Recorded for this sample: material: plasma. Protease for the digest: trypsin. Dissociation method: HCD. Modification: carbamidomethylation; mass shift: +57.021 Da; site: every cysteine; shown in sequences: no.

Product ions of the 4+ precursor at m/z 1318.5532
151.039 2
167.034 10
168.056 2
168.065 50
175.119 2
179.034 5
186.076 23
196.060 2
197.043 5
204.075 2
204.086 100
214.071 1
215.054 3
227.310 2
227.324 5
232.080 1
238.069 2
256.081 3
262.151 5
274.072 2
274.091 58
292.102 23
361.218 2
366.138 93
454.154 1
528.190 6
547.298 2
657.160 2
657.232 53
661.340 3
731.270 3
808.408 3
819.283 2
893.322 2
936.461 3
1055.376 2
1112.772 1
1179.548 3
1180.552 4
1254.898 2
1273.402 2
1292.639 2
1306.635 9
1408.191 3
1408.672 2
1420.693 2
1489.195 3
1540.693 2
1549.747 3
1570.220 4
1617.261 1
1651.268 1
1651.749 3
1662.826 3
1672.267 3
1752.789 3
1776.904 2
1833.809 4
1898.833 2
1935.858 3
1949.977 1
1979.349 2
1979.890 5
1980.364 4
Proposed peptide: MLN[Glycan:HexNAc5Hex6NeuAc3]TSSLLEQLNEQFNWVSR isolated at M+1
Confidence in the match: highly likely, 90%
Mods: an N-glycan of composition HexNAc5Hex6NeuAc3 on N3 | Formula: C214H341N37O113S | Explained intensity: 82% | Measured neutral mass: 5270.184 Da (M+1 peak) | Residues the ladder does not order: M1-T4, S5-L7, N12-E13
What each peak is:
175.119: y1 +R
262.151: y2 +S
361.218: y3 +V
547.298: y4 +W
661.340: y5 +N
808.408: y6 +F
936.461: y7 +Q
1179.548: y9 +NE
1292.639: y10 +L
1420.693: y11 +Q
1549.747: y12 +E
1662.826: y13 +L
1949.977: y16 +SSL
168.065: HexNAc-2H2O oxonium
186.076: HexNAc-H2O oxonium
204.086: HexNAc oxonium
274.091: NeuAc-H2O oxonium
292.102: NeuAc oxonium
366.138: HexHexNAc oxonium
528.190: Hex2HexNAc oxonium
657.232: HexHexNAcNeuAc oxonium
1306.635: Y1++
1489.195: Y3++
1570.220: Y4++
1651.268: Y5++
1180.552: y9 isotope